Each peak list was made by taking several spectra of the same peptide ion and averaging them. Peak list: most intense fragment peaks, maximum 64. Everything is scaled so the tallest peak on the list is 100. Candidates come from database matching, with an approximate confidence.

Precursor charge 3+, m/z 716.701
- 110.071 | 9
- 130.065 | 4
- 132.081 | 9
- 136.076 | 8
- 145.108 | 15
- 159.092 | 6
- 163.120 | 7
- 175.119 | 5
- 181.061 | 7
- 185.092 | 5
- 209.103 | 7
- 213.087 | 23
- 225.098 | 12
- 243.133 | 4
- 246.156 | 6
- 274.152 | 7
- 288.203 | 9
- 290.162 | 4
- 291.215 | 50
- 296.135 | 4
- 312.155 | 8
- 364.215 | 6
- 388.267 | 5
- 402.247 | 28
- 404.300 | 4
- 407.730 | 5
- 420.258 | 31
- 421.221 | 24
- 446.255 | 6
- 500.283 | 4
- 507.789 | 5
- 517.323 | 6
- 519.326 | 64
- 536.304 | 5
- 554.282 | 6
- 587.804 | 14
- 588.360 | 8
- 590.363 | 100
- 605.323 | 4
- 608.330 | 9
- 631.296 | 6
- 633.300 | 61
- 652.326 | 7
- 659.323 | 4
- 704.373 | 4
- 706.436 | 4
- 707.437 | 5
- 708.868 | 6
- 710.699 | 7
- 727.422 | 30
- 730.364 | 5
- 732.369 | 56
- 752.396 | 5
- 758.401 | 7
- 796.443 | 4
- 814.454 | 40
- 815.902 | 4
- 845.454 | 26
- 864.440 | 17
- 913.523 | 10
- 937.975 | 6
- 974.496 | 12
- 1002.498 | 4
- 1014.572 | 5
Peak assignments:
* 291.215 = y1+
* 420.258 = y2+
* 519.326 = y3+
* 590.363 = y4+
* 727.422 = y5+
* 364.215 = y5++
* 814.454 = y6+
* 407.730 = y6++
* 913.523 = y7+
* 1014.572 = y8+
* 507.789 = y8++
* 587.804 = y9++
* 652.326 = y10++
* 708.868 = y11++
* 758.401 = y12++
* 864.440 = y14++
* 937.975 = y15++
* 274.152 = b1+
* 421.221 = b2+
* 633.300 = b4+
* 732.369 = b5+
* 845.454 = b6+
* 974.496 = b7+
* 402.247 = y2-H2O+
* 796.443 = y6-H2O+
* 246.156 = a1+
* 704.373 = a5+
* 710.699 = precursor-H2O+++
* 185.092 = internal-PD-CO
* 209.103 = internal-HA
* 213.087 = internal-PD
* 225.098 = internal-SH
* 243.133 = internal-LE
* 296.135 = internal-SHA
* 312.155 = internal-PDV
* 554.282 = internal-PDVLE
* 110.071 = immonium H
* 145.108 = intact tag
Call: [iTRAQ4plex]-EFPDVLEC[Carbamidomethyl]TVSHAVEK[iTRAQ4plex] (confidence 99%)
Chemical formula: C89[13C]6H150N22[15N]2O30S
Cleavages seen: 14 of 15
Order not fixed by the main ion series: P3-D4

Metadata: The sample material stems from Plasmodium falciparum. Dissociation method: HCD.